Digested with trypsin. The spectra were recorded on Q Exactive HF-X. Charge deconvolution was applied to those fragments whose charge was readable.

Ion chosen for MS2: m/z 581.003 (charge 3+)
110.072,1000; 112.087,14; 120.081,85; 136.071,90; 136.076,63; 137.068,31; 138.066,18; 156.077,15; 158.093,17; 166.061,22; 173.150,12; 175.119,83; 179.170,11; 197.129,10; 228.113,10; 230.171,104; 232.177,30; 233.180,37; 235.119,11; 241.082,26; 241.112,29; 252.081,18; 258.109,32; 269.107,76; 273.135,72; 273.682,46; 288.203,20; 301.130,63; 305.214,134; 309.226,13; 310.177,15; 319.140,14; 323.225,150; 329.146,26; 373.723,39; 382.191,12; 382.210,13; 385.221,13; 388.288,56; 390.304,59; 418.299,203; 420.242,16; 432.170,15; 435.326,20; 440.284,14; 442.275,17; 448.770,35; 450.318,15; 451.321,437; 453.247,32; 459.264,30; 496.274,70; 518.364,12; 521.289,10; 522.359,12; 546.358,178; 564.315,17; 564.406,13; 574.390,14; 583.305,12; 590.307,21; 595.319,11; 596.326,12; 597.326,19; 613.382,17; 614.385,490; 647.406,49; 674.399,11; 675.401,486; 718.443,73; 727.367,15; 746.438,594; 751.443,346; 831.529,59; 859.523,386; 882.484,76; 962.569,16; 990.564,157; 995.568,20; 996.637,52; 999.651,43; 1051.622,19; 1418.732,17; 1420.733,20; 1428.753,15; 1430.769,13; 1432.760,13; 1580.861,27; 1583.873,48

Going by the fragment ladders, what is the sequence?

A precursor at m/z 581.003 with charge 3+ means a neutral mass of 1739.987 Da.

y series, read from the C-terminus, starting from water plus a proton (19.018):
y1 451.321: +432.303 = K(+304.21)
y2 614.385: +163.064 = Y
y3 751.443: +137.058 = H
y4 882.484: +131.041 = M
y5 995.568: +113.084 = L/I
The whole peptide (MH+) lies 745.43 above the last y ion, matching a gap, not read here

b series, read from the N-terminus, beginning at a proton (1.007):
b1 418.299: +417.292 = L/I with the terminal +304.21
b2 546.358: +128.059 = Q
b3 675.401: +129.043 = E
b4 746.438: +71.037 = A
b5 859.523: +113.085 = L/I
b6 990.564: +131.041 = M
MH+ less water exceeds the last b ion by 732.42, corresponding to a gap, not read here

Matched peptide: (tmtpro)-LQEALMHYK(tmtpro). Calculated mass: 1739.989 Da. Telling L from I takes more than these masses.

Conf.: 0.99
Fragment assignments: 451.321 y1; 614.385 y2; 751.443 y3; 882.484 y4; 995.568 y5; 418.299 b1; 546.358 b2; 675.401 b3; 746.438 b4; 859.523 b5; 990.564 b6; 564.315 b7++; 390.304 a1; 518.364 a2; 647.406 a3; 718.443 a4; 831.529 a5; 962.569 a6; 241.112 int. MH-CO; 258.109 int. QE; 269.107 int. MH; 273.135 int. HY-CO; 301.130 int. HY; 329.146 int. QEA; 382.191 int. LMH; 432.170 int. MHY; 110.072 immonium H; 136.076 immonium Y; 305.214 intact tag